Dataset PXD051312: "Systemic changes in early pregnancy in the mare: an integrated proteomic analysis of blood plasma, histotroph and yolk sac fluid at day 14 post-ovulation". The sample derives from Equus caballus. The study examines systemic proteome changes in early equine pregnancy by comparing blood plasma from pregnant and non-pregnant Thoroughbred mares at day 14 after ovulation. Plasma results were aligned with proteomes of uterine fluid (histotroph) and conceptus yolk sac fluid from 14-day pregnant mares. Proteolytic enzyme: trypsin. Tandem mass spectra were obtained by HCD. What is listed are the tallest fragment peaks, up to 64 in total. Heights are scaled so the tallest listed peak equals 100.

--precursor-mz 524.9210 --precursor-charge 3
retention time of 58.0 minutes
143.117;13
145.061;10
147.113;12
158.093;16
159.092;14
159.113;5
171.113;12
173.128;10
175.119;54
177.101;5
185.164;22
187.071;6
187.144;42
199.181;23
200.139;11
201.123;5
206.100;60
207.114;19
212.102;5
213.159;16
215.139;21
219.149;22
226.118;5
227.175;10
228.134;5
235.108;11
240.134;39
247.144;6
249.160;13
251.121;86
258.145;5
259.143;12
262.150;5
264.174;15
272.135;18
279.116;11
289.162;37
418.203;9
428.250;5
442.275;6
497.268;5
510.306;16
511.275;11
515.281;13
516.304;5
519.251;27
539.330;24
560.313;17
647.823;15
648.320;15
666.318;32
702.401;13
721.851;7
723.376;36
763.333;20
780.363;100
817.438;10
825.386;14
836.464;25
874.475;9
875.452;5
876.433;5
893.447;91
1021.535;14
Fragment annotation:
y6 780.363
y7 893.447
a2 251.121
y1 175.119
internal EK-H2O 240.134
y2 289.162
y5 666.318
y4 519.251
y6-NH3 763.333
internal FS-CO 207.114
y2-NH3 272.135
y1-NH3 158.093
y11++ M+1 648.320
y11++ 647.823
y8 1021.535
internal FS 235.108
internal IN-CO 200.139
y8++ 511.275
b2 279.116
internal SG 145.061
y3 418.203
internal GE 187.071
internal EK 258.145
internal GEKI 428.250
internal IN 228.134
Possible sequences:
1) MFSGEKINFTENR: firm, 99%
Elemental formula: C68H105N19O22S; Monoisotopic mass: 1571.7402 Da; Bonds covered: 9 of 12; Source protein: Glucose-6-phosphate isomerase (GPI, A0A9L0SXU9); Species: Equus caballus